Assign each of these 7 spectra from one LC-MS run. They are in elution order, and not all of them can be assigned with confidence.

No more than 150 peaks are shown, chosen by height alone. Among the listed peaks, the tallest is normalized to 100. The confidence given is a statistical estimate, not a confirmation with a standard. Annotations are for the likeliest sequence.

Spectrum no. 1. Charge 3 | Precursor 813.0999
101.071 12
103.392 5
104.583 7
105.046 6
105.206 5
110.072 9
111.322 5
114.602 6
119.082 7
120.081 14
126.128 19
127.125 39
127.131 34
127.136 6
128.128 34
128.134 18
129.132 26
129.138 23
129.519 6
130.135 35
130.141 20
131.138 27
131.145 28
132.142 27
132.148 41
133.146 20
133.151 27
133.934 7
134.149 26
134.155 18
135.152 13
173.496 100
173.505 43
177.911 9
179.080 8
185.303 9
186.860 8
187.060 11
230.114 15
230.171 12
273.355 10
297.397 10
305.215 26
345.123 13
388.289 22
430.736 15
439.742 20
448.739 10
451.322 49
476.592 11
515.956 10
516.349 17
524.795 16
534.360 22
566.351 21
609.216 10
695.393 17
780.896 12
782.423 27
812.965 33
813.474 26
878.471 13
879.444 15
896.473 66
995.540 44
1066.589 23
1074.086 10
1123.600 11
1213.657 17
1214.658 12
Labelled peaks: 101.071 immonium Q, 120.081 immonium F, 126.128 reporter, 127.125 reporter, 127.131 reporter, 127.136 reporter, 128.128 reporter, 128.134 reporter, 129.132 reporter, 129.138 reporter, 130.135 reporter, 130.141 reporter, 131.138 reporter, 131.145 reporter, 132.142 reporter, 132.148 reporter, 133.146 reporter, 133.151 reporter, 134.149 reporter, 134.155 reporter, 135.152 reporter, 230.114 TQ internal, 305.215 whole tag, 439.742 b5-H2O^2+, 448.739 b5^2+, 451.322 y1, 516.349 b2-H2O, 524.795 b7-H2O^2+, 534.360 b2, 566.351 y2, 695.393 y3, 782.423 y4, 878.471 b5-H2O, 879.444 b5-NH3, 896.473 b5, 995.540 b6, 1066.589 b7, 1123.600 y7, 1213.657 b8, 1214.658 b8 iso1
First choice: K(tmtpro)TC(cam)TTVAFTQVNSEDK(tmtpro) [high, 90%]; or (tmtpro)-KTC(cam)TTVAFTQVNSEDK(tmtpro) [very low, 5%]
The peaks do not settle the modification site.

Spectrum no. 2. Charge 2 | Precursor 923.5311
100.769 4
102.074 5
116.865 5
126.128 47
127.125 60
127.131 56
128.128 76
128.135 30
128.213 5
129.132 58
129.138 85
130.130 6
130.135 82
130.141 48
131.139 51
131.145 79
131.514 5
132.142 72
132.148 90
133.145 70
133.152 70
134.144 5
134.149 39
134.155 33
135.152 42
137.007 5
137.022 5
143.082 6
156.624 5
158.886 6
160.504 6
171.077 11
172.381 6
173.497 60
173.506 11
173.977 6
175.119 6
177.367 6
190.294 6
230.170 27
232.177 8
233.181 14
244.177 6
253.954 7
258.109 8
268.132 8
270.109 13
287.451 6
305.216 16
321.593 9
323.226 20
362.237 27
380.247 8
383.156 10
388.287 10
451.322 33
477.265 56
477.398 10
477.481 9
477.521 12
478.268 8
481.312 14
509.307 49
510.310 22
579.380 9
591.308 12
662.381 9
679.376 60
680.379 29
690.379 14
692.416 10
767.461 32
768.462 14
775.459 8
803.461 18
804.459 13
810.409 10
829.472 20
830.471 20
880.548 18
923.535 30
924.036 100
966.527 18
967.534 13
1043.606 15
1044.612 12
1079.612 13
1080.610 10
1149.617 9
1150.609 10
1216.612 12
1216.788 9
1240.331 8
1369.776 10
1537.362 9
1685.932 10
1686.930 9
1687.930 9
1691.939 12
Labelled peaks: 126.128 reporter, 127.125 reporter, 127.131 reporter, 128.128 reporter, 128.135 reporter, 129.132 reporter, 129.138 reporter, 130.130 reporter, 130.135 reporter, 130.141 reporter, 131.139 reporter, 131.145 reporter, 132.142 reporter, 132.148 reporter, 133.145 reporter, 133.152 reporter, 134.144 reporter, 134.149 reporter, 134.155 reporter, 135.152 reporter, 305.216 whole tag, 362.237 b1, 451.322 y1, 477.265 b2, 579.380 y2, 591.308 b3, 662.381 a4, 690.379 b4, 767.461 y4, 768.462 y4 iso1, 803.461 b5, 804.459 b5 iso1, 880.548 y5, 923.535 parent^2+, 966.527 b6, 967.534 b6 iso1, 1043.606 y6, 1044.612 y6 iso1, 1079.612 b7, 1080.610 b7 iso1, 1149.617 b8-NH3
First choice: (tmtpro)-GN(deam)NVLYISTQK(tmtpro) [very high, 98%]

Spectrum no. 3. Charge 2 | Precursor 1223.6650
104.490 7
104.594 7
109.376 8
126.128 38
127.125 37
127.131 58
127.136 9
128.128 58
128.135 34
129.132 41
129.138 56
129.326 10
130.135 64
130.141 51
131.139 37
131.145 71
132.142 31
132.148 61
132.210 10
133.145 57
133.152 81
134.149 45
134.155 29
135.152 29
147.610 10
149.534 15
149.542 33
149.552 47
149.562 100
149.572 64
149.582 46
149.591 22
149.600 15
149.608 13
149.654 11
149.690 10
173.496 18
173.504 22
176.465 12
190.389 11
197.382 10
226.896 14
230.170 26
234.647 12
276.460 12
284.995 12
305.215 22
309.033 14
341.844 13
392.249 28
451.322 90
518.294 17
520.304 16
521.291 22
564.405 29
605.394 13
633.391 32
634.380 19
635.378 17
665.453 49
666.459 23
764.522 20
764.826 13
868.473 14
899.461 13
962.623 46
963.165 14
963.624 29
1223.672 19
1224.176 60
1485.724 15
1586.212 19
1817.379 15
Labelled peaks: 126.128 reporter, 127.125 reporter, 127.131 reporter, 127.136 reporter, 128.128 reporter, 128.135 reporter, 129.132 reporter, 129.138 reporter, 130.135 reporter, 130.141 reporter, 131.139 reporter, 131.145 reporter, 132.142 reporter, 132.148 reporter, 133.145 reporter, 133.152 reporter, 134.149 reporter, 134.155 reporter, 135.152 reporter, 305.215 whole tag, 392.249 b1, 451.322 y1, 521.291 b2, 564.405 y2, 634.380 b3, 665.453 y3, 666.459 y3 iso1, 764.522 y4, 868.473 b5, 962.623 y6, 963.624 y6 iso1, 1223.672 parent^2+
First choice: (tmtpro)-SQ(deam)IFSTASDNQPTVTIK(tmtpro) [moderate, 80%]; or (tmtpro)-SQIFSTASDN(deam)QPTVTIK(tmtpro) [very low, 5%]; or (tmtpro)-SQIFSTASDNQ(deam)PTVTIK(tmtpro) [very low, 5%]
The peaks do not settle the modification site.

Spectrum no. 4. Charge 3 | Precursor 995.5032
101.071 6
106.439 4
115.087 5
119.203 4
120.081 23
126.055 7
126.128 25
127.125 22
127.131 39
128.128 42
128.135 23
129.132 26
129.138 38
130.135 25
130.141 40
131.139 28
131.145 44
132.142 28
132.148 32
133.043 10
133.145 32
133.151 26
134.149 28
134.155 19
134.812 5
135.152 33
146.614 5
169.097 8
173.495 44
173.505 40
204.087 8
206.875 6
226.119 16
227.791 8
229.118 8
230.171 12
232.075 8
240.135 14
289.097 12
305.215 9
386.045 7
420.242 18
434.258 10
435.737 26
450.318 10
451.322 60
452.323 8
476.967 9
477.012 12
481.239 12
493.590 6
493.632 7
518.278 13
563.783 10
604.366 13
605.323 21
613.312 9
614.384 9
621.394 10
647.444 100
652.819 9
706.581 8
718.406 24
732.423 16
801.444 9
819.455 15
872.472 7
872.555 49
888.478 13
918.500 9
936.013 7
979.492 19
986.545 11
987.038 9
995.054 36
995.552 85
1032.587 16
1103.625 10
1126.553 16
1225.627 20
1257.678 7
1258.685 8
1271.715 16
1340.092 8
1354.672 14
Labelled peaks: 101.071 immonium Q, 120.081 immonium F, 126.128 reporter, 127.125 reporter, 127.131 reporter, 128.128 reporter, 128.135 reporter, 129.132 reporter, 129.138 reporter, 130.135 reporter, 130.141 reporter, 131.139 reporter, 131.145 reporter, 132.142 reporter, 132.148 reporter, 133.043 immonium C(cam), 133.145 reporter, 133.151 reporter, 134.149 reporter, 134.155 reporter, 135.152 reporter, 169.097 PA internal, 226.119 QP internal, 229.118 VE internal, 232.075 AC(cam) internal, 240.135 PAA internal, 289.097 C(cam)Q internal, 305.215 whole tag, 420.242 b1, 451.322 y1, 452.323 y1 iso1, 605.323 b3, 647.444 y3, 718.406 b4, 801.444 b5-H2O, 819.455 b5, 872.555 y5, 979.492 b6, 1032.587 y6, 1103.625 y7, 1126.553 b7, 1225.627 b8, 1271.715 y9, 1354.672 b9
First choice: (tmtpro)-N(deam)GQITC(cam)FVEAC(cam)QPAAC(cam)PQPVK(tmtpro) [very high, 98%]

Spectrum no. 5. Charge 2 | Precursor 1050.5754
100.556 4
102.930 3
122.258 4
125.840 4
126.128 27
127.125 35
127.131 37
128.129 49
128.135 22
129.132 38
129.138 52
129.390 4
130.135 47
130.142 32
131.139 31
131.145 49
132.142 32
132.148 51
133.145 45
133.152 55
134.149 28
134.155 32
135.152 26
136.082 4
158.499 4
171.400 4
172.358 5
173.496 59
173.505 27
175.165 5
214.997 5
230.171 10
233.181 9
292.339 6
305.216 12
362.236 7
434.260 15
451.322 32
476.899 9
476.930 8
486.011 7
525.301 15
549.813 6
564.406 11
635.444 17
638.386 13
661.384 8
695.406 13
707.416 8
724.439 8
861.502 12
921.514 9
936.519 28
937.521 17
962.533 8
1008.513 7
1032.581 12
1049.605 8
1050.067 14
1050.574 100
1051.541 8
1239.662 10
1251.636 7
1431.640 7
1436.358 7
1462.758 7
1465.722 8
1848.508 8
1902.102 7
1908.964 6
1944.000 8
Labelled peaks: 126.128 reporter, 127.125 reporter, 127.131 reporter, 128.129 reporter, 128.135 reporter, 129.132 reporter, 129.138 reporter, 130.135 reporter, 130.142 reporter, 131.139 reporter, 131.145 reporter, 132.142 reporter, 132.148 reporter, 133.145 reporter, 133.152 reporter, 134.149 reporter, 134.155 reporter, 135.152 reporter, 305.216 whole tag, 434.260 b1, 451.322 y1, 564.406 y2, 635.444 y3, 661.384 b3, 861.502 b5, 1239.662 y8, 1251.636 b8, 1465.722 b10
First choice: (tmtpro)-Q(deam)VQSLTC(cam)EVDALK(tmtpro) [very high, 98%]

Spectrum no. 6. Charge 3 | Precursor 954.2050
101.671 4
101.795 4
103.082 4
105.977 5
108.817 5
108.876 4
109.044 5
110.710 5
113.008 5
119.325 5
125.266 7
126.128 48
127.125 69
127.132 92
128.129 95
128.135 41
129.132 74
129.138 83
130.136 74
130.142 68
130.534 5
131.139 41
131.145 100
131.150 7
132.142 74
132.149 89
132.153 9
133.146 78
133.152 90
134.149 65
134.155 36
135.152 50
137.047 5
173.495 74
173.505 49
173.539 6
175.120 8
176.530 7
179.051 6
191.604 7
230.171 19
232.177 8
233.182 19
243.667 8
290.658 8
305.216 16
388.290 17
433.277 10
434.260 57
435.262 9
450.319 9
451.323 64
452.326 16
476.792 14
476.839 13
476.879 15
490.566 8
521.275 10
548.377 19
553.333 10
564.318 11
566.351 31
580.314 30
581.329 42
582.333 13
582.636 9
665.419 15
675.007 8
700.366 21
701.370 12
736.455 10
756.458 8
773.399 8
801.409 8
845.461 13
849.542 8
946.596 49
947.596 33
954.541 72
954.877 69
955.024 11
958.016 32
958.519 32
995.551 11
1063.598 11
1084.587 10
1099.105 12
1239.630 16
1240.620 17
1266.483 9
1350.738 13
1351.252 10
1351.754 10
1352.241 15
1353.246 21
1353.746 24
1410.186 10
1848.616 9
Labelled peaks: 126.128 reporter, 127.125 reporter, 127.132 reporter, 128.129 reporter, 128.135 reporter, 129.132 reporter, 129.138 reporter, 130.136 reporter, 130.142 reporter, 131.139 reporter, 131.145 reporter, 131.150 reporter, 132.142 reporter, 132.149 reporter, 132.153 reporter, 133.146 reporter, 133.152 reporter, 134.149 reporter, 134.155 reporter, 135.152 reporter, 305.216 whole tag, 434.260 b1, 435.262 b1 iso1, 451.323 y1, 452.326 y1 iso1, 553.333 a2, 566.351 y2, 581.329 b2, 582.333 b2 iso1, 665.419 y3, 736.455 y4, 849.542 y5, 946.596 y6, 947.596 y6 iso1, 958.016 b11^2+, 958.519 b11^2+ iso1, 995.551 b6, 1239.630 b8
First choice: (tmtpro)-EFPGFLEN(deam)QK(tmtpro)DPLAVDK(tmtpro) [high, 90%]

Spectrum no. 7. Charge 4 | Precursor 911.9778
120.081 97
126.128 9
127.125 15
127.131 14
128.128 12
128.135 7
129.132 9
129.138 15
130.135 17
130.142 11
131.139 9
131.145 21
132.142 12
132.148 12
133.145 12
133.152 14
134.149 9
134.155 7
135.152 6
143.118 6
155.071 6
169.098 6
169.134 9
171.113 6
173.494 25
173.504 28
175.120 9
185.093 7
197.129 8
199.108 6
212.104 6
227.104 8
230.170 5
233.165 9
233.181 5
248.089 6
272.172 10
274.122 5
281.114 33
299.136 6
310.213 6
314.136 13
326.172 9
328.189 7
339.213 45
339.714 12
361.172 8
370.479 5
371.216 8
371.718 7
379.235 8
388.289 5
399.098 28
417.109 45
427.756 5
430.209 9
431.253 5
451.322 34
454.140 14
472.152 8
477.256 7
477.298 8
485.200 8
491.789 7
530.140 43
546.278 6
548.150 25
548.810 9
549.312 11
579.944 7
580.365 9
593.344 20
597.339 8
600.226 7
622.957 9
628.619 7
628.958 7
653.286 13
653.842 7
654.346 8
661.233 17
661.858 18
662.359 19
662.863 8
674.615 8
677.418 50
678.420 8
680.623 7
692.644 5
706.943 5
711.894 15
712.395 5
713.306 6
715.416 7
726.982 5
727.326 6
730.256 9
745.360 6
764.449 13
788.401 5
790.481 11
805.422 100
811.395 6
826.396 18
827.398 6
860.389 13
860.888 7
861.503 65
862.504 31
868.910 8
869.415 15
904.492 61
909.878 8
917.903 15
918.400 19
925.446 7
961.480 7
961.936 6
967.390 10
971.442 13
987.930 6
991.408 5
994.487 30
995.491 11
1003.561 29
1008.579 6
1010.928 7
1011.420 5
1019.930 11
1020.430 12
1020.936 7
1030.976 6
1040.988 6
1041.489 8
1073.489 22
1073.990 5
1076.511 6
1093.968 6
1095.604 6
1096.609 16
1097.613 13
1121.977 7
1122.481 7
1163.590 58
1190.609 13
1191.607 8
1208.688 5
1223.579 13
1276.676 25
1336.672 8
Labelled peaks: 120.081 immonium F, 126.128 reporter, 127.125 reporter, 127.131 reporter, 128.128 reporter, 128.135 reporter, 129.132 reporter, 129.138 reporter, 130.135 reporter, 130.142 reporter, 131.139 reporter, 131.145 reporter, 132.142 reporter, 132.148 reporter, 133.145 reporter, 133.152 reporter, 134.149 reporter, 134.155 reporter, 135.152 reporter, 299.136 PNS internal, 310.213 PVL internal, 314.136 PTD internal, 326.172 LDP internal, 339.213 y3^2+, 339.714 y3^2+ iso1, 431.253 y5^2+, 451.322 y1, 485.200 PNSGE internal, 580.365 y2, 677.418 y3, 678.420 y3 iso1, 764.449 y4, 826.396 b8, 827.398 b8 iso1, 861.503 y5, 862.504 y5 iso1, 994.487 b10, 995.491 b10 iso1, 1008.579 y6, 1095.604 y7, 1190.609 b12, 1191.607 b12 iso1, 1208.688 y8
First choice: ILDPNSGEPAPVLSSPTPTDLSTFLSFPSPEK(tmtpro) [high, 90%]

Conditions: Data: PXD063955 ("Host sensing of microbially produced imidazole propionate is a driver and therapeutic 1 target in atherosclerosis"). Species sampled: Mus musculus. The study tests whether the microbial metabolite imidazole propionate (ImP) drives atherosclerosis through the imidazoline-1 receptor in myeloid cells. Mouse bone marrow-derived macrophages and embryonic fibroblasts were treated in vitro with or without ImP (10 µM), with or without the receptor antagonist AGN192403, for 3 h, then analysed by proteomics and phosphoproteomics. Protease for the digest: trypsin. For these measurements the instrument was Orbitrap Fusion and fragmentation was done by HCD.